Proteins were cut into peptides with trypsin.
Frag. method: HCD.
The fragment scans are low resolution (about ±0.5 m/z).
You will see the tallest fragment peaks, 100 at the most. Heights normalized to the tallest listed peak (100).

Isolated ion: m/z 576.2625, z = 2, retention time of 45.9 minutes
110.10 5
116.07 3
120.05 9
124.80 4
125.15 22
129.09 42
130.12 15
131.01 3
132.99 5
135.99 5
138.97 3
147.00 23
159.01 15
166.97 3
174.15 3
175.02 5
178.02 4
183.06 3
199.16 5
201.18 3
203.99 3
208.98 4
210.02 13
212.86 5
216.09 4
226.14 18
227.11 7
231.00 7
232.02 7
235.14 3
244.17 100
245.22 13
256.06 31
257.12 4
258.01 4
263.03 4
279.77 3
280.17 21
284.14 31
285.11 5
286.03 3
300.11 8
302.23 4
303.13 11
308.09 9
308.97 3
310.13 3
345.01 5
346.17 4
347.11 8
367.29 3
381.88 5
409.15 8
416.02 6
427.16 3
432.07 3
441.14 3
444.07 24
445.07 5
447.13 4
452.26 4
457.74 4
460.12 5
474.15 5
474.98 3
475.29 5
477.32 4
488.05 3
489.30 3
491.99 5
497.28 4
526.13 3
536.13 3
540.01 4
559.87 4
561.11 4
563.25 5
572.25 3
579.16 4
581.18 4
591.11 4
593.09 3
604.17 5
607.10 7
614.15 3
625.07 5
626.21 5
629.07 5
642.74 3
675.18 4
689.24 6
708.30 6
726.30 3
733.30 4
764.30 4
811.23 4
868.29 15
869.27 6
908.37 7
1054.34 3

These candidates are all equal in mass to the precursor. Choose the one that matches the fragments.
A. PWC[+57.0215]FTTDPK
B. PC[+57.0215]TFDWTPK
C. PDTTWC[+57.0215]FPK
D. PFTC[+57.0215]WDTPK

Answer: A

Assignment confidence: very strong
Labelled peaks: F immonium = 120.05, y1-H2O = 129.09, y1 = 147.00, W immonium = 159.01, y2-H2O = 226.14, y2 = 244.17, a2 = 256.06, b2 = 284.14, b3 = 444.07, b3 M+1 = 445.07, y4 = 460.12, b4 = 591.11, y6 = 708.30, y7 = 868.29, y7 M+1 = 869.27, b7 = 908.37, y8 = 1054.34